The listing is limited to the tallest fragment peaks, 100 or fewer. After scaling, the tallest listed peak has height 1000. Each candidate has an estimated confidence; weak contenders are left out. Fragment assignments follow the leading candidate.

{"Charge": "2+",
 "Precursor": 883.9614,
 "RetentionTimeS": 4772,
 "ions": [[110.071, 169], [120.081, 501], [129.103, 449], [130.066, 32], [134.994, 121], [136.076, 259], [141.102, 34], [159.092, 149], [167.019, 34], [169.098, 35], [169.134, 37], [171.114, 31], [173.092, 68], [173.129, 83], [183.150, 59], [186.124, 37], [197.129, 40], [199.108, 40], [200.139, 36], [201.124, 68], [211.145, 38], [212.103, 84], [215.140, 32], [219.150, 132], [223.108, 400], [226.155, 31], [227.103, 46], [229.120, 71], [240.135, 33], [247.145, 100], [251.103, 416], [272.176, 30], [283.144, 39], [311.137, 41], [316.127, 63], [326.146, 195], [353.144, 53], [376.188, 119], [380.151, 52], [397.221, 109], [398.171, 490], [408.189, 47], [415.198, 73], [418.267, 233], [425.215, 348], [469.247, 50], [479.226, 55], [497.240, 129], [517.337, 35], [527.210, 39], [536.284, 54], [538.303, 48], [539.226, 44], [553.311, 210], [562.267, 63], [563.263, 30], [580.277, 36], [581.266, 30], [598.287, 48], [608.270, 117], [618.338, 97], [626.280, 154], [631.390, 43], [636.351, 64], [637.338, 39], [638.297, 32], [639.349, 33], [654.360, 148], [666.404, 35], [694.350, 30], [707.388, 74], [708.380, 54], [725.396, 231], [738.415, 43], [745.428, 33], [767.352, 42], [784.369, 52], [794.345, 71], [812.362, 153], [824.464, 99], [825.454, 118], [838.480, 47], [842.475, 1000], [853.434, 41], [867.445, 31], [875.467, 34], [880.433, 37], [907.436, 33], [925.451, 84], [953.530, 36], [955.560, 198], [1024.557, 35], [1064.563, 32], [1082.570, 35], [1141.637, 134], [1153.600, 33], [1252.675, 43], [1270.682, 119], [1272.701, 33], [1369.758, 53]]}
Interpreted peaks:
y4	418.267
y5	517.337
y7	745.428
y8	842.475
y9	955.560
y10	1141.637
y11	1270.682
y12	1369.758
b2	251.103
b3	398.171
b4	497.240
b5	626.280
b6	812.362
b7	925.451
y2-H2O	171.114
y8-H2O	824.464
y8-NH3	825.454
y11-H2O	1252.675
b4-H2O	479.226
b5-H2O	608.270
b6-H2O	794.345
b7-H2O	907.436
a2	223.108
a4	469.247
a5	598.287
a6	784.369
internal-TA	173.092
internal-IP-CO	183.150
internal-VE-CO	201.124
internal-IP	211.145
internal-PN	212.103
internal-FV-CO	219.150
internal-VE	229.120
internal-FV	247.145
internal-EW	316.127
internal-PNN	326.146
internal-FVE	376.188
internal-WIP	397.221
internal-VEW	415.198
internal-PNNV	425.215
internal-PNNVK	553.311
internal-FVEW	562.267
internal-PNNVKT	654.360
immonium F	120.081
immonium Y	136.076
immonium W	159.092
Plausible peptides: {"SYFVEWIPNNVKTAV": "99%"}
Mods: none; Monoisotopic mass: 1765.9039 Da; Mass error: +2.4 ppm; Matched intensity: 70%; Backbone bonds with an ion: 9 of 14; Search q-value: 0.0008; Residues the ladder does not order: S1-Y2, K12-V15

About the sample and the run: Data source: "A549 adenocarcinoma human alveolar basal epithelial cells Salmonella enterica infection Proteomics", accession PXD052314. The study's record names Escherichia coli and Homo sapiens. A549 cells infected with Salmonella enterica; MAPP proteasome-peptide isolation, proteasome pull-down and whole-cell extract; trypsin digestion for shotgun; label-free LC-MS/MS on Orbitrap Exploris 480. The sample: strain: A549; material: cells. No protease step here; the peptides were measured undigested. Spectra from Orbitrap Exploris 480, fragmentation method HCD.